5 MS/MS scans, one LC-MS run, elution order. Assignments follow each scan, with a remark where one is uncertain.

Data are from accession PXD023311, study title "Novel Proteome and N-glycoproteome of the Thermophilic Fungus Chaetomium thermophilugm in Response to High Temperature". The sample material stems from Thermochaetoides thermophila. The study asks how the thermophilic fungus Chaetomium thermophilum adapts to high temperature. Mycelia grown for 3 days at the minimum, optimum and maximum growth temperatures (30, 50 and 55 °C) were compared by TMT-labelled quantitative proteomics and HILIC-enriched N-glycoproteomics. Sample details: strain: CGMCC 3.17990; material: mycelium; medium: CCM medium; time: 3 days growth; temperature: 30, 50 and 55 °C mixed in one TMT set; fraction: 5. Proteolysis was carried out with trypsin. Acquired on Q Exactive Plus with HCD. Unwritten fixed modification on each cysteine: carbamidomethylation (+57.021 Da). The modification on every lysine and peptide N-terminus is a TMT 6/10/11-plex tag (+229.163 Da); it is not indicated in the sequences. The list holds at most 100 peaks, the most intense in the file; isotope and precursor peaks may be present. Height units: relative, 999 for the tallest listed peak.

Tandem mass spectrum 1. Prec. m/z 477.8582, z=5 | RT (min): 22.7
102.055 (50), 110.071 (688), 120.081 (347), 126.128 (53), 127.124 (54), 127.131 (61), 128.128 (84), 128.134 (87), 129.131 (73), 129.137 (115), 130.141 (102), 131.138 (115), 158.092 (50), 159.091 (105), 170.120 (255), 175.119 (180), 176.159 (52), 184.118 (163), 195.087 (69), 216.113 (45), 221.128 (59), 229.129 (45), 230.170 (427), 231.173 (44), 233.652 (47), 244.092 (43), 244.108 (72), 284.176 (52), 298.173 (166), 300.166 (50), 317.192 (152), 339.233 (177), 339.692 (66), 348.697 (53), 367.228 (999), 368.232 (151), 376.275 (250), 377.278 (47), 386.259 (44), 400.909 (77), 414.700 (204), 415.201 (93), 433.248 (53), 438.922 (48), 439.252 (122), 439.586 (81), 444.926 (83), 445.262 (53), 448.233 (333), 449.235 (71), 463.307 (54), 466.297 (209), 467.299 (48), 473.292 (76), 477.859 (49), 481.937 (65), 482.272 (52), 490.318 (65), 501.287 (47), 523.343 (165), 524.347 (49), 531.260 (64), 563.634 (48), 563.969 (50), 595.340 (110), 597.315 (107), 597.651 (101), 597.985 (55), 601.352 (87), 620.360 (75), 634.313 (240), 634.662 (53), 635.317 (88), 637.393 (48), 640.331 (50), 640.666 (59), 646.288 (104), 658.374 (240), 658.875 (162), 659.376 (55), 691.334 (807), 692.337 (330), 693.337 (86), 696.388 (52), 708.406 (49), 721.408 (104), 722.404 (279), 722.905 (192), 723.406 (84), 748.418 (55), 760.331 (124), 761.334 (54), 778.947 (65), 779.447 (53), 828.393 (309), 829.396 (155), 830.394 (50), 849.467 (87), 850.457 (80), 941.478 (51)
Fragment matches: 175.119: y1 +R | 317.192: y3 +AA | 448.233: y4 +M | 634.313: y5 +W | 691.334: y6 +G | 828.393: y7 +H | 414.700: y7^2+ | 941.478: y8 +I | 563.634: y12^3+ | 597.315: y13^3+ +T | 640.331: y14^3+ +E | 367.228: b1 +H | 184.118: b1^2+ | 466.297: b2 +V | 233.652: b2^2+ | 595.340: b3 +E | 298.173: b3^2+ | 696.388: b4 +T | 348.697: b4^2+ | 400.909: b6^3+ +FK | 658.374: b7^2+ +D | 439.252: b7^3+ | 722.404: b8^2+ +Q | 481.937: b8^3+ | 778.947: b9^2+ +I | 158.092: y1-NH3 | 229.129: y2-NH3 | 300.166: y3-NH3 | 339.692: b4-H2O^2+ | 339.233: a1 | 195.087: internal-HG | 216.113: internal-GW-CO | 244.092: internal-DQ | 244.108: internal-GW | 473.292: internal-KD | 601.352: internal-KDQ | 620.360: internal-FKD | 721.408: internal-TFKD | 748.418: internal-FKDQ | 102.055: immonium E | 110.071: immonium H | 120.081: immonium F | 159.091: immonium W | 230.170: tag ion | 126.128: reporter | 127.124: reporter | 127.131: reporter | 128.128: reporter | 128.134: reporter | 129.131: reporter | 129.137: reporter | 130.141: reporter | 131.138: reporter | 231.173: tag ion isotope | 368.232: b1 isotope | 415.201: y7^2+ isotope | 439.586: b7^3+ isotope | 449.235: y4 isotope | 467.299: b2 isotope | 482.272: b8^3+ isotope | 563.969: y12^3+ isotope | 597.651: y13^3+ isotope | 597.985: y13^3+ 2nd isotope | 635.317: y5 isotope | 640.666: y14^3+ isotope | 658.875: b7^2+ isotope | 659.376: b7^2+ 2nd isotope | 692.337: y6 isotope | 693.337: y6 2nd isotope | 722.905: b8^2+ isotope | 723.406: b8^2+ 2nd isotope | 779.447: b9^2+ isotope | 829.396: y7 isotope | 830.394: y7 2nd isotope
Hits:
1. HVETFKDQIHGWMAAR at M+1, probability 0.99
Precursor neutral mass: 2384.255 Da (M+1 peak)

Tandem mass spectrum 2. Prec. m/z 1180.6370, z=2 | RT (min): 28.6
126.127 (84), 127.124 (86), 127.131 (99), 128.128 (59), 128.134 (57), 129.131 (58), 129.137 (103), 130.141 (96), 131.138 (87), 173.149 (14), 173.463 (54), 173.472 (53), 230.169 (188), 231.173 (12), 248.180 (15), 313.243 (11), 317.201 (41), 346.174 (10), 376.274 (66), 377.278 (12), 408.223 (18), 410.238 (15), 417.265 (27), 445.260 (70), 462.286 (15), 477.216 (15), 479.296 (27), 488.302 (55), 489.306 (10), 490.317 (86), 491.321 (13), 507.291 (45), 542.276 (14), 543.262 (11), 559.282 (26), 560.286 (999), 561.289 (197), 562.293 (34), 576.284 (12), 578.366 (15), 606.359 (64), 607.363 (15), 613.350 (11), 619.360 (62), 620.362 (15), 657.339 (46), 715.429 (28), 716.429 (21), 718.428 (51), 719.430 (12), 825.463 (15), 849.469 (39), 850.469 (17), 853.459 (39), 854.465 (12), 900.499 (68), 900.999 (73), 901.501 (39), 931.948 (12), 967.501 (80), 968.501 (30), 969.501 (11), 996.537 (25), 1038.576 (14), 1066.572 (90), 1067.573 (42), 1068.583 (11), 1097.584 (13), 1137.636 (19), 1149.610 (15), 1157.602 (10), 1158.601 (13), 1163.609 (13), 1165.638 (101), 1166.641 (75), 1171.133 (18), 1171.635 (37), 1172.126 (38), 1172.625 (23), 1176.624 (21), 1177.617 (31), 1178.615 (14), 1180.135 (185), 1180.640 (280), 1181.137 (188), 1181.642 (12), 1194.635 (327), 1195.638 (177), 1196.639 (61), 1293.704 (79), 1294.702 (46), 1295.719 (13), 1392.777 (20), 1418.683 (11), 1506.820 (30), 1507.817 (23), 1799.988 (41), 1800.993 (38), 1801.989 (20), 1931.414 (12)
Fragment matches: 376.274: y1 +K | 490.317: y2 +N | 619.360: y3 +E | 718.428: y4 +V | 849.469: y5 +M | 996.537: y6 +F | 1097.584: y7 +T | 1194.635: y8 +P | 1293.704: y9 +V | 1392.777: y10 +V | 1506.820: y11 +N | 1799.988: y14 +PPV | 900.499: y14^2+ | 317.201: b1 +S | 445.260: b2 +Q | 560.286: b3 +D | 657.339: b4 +P | 853.459: b6 +PV | 967.501: b7 +N | 1066.572: b8 +V | 1165.638: b9 +V | 1176.624: y8-H2O | 1177.617: y8-NH3 | 542.276: b3-H2O | 543.262: b3-NH3 | 417.265: a2 | 825.463: a6 | 1038.576: a8 | 1137.636: a9 | 1171.133: precursor-H2O^2+ | 1171.635: precursor-NH3^2+ | 1180.135: precursor^2+ | 346.174: internal-PTF | 408.223: internal-PPVN | 410.238: internal-PVNV | 477.216: internal-PTFM | 507.291: internal-PPVNV | 576.284: internal-PTFMV | 606.359: internal-PPVNVV | 230.169: tag ion | 126.127: reporter | 127.124: reporter | 127.131: reporter | 128.128: reporter | 128.134: reporter | 129.131: reporter | 129.137: reporter | 130.141: reporter | 131.138: reporter | 231.173: tag ion isotope | 377.278: y1 isotope | 491.321: y2 isotope | 561.289: b3 isotope | 562.293: b3 2nd isotope | 607.363: internal-PPVNVV isotope | 620.362: y3 isotope | 719.430: y4 isotope | 850.469: y5 isotope | 854.465: b6 isotope | 900.999: y14^2+ isotope | 901.501: y14^2+ 2nd isotope | 968.501: b7 isotope | 969.501: b7 2nd isotope | 1067.573: b8 isotope | 1068.583: b8 2nd isotope | 1166.641: b9 isotope | 1178.615: y8-NH3 isotope | 1180.640: precursor^2+ isotope | 1181.137: precursor^2+ 2nd isotope | 1181.642: precursor^2+ 3rd isotope | 1195.638: y8 isotope | 1196.639: y8 2nd isotope | 1294.702: y9 isotope | 1507.817: y11 isotope | 1800.993: y14 isotope | 1801.989: y14 2nd isotope
Hits:
1. SQDPPVNVVPTFMVENK at M+1, probability 0.99
Precursor neutral mass: 2359.259 Da (M+1 peak)

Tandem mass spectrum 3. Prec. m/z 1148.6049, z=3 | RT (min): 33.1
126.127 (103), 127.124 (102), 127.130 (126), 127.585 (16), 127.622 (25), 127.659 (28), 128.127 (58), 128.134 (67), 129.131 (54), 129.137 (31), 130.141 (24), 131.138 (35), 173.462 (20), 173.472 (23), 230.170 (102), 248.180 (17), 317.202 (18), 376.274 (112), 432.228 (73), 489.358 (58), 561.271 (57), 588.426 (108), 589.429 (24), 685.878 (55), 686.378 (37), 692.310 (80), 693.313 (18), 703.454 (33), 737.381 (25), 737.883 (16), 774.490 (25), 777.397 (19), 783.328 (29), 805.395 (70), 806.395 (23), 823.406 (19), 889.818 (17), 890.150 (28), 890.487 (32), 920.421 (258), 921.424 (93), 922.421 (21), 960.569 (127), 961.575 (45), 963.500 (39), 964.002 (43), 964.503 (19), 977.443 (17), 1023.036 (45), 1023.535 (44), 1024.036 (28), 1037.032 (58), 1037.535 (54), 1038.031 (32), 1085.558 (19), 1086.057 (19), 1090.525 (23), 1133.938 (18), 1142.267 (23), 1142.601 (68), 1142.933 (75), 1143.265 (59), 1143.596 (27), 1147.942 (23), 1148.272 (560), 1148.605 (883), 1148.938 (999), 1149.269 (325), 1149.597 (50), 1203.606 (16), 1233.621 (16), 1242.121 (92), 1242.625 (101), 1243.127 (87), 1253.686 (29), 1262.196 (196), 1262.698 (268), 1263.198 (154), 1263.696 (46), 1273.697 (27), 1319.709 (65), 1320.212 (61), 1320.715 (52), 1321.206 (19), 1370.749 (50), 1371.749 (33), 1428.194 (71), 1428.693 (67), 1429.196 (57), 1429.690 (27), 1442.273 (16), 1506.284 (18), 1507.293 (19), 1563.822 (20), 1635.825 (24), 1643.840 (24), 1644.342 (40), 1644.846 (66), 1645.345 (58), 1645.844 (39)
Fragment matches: 376.274: y1 +K | 489.358: y2 +L | 588.426: y3 +V | 703.454: y4 +D | 774.490: y5 +A | 960.569: y6 +W | 1273.697: y9 +PTD | 1370.749: y10 +P | 685.878: y10^2+ | 1262.196: y21^2+ | 1319.709: y22^2+ +N(deam) | 1506.284: y25^2+ +EMI | 317.202: b1 +S | 432.228: b2 +D | 561.271: b3 +E | 692.310: b4 +M | 805.395: b5 +I | 920.421: b6 +N(deam) | 977.443: b7 +G | 1090.525: b8 +I | 1203.606: b9 +I | 737.381: b11^2+ +NR | 963.500: b16^2+ | 1037.032: b17^2+ +F | 1085.558: b18^2+ +P | 1242.121: b21^2+ +PTD | 1428.194: b24^2+ +WAD | 1253.686: y21-NH3^2+ | 777.397: b12-NH3^2+ | 1142.267: precursor-H2O^3+ | 1142.601: precursor-NH3^3+ | 1148.272: precursor^3+ | 230.170: tag ion | 126.127: reporter | 127.124: reporter | 127.130: reporter | 128.127: reporter | 128.134: reporter | 129.131: reporter | 129.137: reporter | 130.141: reporter | 131.138: reporter | 589.429: y3 isotope | 686.378: y10^2+ isotope | 693.313: b4 isotope | 737.883: b11^2+ isotope | 806.395: b5 isotope | 921.424: b6 isotope | 922.421: b6 2nd isotope | 961.575: y6 isotope | 964.002: b16^2+ isotope | 964.503: b16^2+ 2nd isotope | 1037.535: b17^2+ isotope | 1038.031: b17^2+ 2nd isotope | 1086.057: b18^2+ isotope | 1142.933: precursor-NH3^3+ isotope | 1143.265: precursor-NH3^3+ 2nd isotope | 1143.596: precursor-NH3^3+ 3rd isotope | 1148.605: precursor^3+ isotope | 1148.938: precursor^3+ 2nd isotope | 1149.269: precursor^3+ 3rd isotope | 1242.625: b21^2+ isotope | 1243.127: b21^2+ 2nd isotope | 1262.698: y21^2+ isotope | 1263.198: y21^2+ 2nd isotope | 1263.696: y21^2+ 3rd isotope | 1320.212: y22^2+ isotope | 1320.715: y22^2+ 2nd isotope | 1321.206: y22^2+ 3rd isotope | 1371.749: y10 isotope | 1428.693: b24^2+ isotope | 1429.196: b24^2+ 2nd isotope | 1429.690: b24^2+ 3rd isotope
Hits:
1. SDEMIN(deam)GIINRPALGNFPPTDWADVLK at M+1, probability 0.90
Precursor neutral mass: 3442.793 Da (M+1 peak)

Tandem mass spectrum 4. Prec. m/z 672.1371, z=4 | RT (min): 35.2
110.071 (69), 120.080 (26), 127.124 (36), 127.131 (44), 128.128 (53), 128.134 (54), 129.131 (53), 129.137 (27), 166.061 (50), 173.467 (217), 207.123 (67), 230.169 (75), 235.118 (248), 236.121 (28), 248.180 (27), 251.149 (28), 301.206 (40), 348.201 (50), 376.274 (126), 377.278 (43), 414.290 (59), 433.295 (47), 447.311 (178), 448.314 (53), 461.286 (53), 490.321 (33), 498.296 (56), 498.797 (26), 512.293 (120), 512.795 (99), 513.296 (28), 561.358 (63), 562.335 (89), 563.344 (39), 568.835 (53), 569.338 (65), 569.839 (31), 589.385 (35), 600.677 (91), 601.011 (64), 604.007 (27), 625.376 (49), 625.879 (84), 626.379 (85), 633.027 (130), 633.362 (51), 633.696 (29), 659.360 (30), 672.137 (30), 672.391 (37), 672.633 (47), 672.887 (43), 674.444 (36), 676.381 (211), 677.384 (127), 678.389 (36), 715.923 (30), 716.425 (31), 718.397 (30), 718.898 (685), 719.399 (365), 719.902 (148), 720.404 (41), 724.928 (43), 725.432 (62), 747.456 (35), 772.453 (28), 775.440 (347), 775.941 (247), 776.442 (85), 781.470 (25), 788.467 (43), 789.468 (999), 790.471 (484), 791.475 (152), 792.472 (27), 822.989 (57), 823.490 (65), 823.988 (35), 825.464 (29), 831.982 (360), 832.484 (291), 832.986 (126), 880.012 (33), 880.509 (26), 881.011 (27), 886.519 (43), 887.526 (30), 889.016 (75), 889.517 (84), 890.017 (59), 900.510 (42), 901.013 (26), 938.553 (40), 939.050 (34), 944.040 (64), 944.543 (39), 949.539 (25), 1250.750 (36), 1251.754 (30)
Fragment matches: nothing assigned
Hits: no confident match
Precursor neutral mass: 2684.519 Da

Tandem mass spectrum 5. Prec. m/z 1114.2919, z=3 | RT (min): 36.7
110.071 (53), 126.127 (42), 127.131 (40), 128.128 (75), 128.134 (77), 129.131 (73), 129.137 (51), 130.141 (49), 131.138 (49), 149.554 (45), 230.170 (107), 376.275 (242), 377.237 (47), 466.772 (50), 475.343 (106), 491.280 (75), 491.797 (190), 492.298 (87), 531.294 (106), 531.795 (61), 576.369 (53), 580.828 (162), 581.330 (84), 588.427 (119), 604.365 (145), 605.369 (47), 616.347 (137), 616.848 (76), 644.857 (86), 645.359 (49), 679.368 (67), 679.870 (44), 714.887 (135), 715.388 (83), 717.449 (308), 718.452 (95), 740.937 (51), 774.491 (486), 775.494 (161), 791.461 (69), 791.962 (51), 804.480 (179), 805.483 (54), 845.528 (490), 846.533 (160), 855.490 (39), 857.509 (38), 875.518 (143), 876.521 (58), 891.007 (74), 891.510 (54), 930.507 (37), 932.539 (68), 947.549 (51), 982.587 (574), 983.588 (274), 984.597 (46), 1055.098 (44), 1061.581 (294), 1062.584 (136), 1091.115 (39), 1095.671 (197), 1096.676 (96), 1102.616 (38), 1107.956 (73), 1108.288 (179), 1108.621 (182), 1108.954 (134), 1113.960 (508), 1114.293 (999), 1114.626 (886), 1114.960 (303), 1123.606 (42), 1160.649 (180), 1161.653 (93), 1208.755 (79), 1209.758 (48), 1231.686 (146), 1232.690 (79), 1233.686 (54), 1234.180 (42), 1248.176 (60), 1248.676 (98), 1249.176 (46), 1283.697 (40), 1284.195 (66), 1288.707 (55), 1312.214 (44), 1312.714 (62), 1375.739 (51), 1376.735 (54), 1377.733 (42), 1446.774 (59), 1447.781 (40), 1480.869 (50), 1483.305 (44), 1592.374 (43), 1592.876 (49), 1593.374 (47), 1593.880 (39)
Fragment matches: 376.275: y1 +K | 475.343: y2 +V | 588.427: y3 +L | 774.491: y5 +GE | 845.528: y6 +A | 982.587: y7 +H | 491.797: y7^2+ | 1095.671: y8 +I | 1208.755: y9 +L | 1480.869: y12 +GSQ | 740.937: y12^2+ | 791.461: y13^2+ +T | 855.490: y14^2+ +Q | 891.007: y15^2+ +A | 947.549: y16^2+ +L | 1055.098: y19^2+ +GSA | 377.237: b1 +F | 491.280: b2 +N | 604.365: b3 +L | 717.449: b4 +L | 804.480: b5 +S | 875.518: b6 +A | 932.539: b7 +G | 1061.581: b8 +E | 1160.649: b9 +V | 1231.686: b10 +A | 1288.707: b11 +G | 1375.739: b12 +S | 1446.774: b13 +A | 1248.176: b23^2+ | 1283.697: b24^2+ +A | 1312.214: b25^2+ +G | 1376.735: b26^2+ +E | 857.509: b6-H2O | 576.369: a3 | 1107.956: precursor-H2O^3+ | 1108.288: precursor-NH3^3+ | 1113.960: precursor^3+ | 110.071: immonium H | 230.170: tag ion | 126.127: reporter | 127.131: reporter | 128.128: reporter | 128.134: reporter | 129.131: reporter | 129.137: reporter | 130.141: reporter | 131.138: reporter | 492.298: y7^2+ isotope | 605.369: b3 isotope | 718.452: b4 isotope | 775.494: y5 isotope | 791.962: y13^2+ isotope | 805.483: b5 isotope | 846.533: y6 isotope | 876.521: b6 isotope | 891.510: y15^2+ isotope | 983.588: y7 isotope | 984.597: y7 2nd isotope | 1062.584: b8 isotope | 1096.676: y8 isotope | 1108.621: precursor-NH3^3+ isotope | 1108.954: precursor-NH3^3+ 2nd isotope | 1114.293: precursor^3+ isotope | 1114.626: precursor^3+ 2nd isotope | 1114.960: precursor^3+ 3rd isotope | 1161.653: b9 isotope | 1209.758: y9 isotope | 1232.690: b10 isotope | 1233.686: b10 2nd isotope | 1248.676: b23^2+ isotope | 1249.176: b23^2+ 2nd isotope | 1284.195: b24^2+ isotope | 1312.714: b25^2+ isotope | 1447.781: b13 isotope
Hits:
1. FNLLSAGEVAGSALAQTGSQLIHAGELVK at M+1, probability 0.99
Precursor neutral mass: 3339.854 Da (M+1 peak)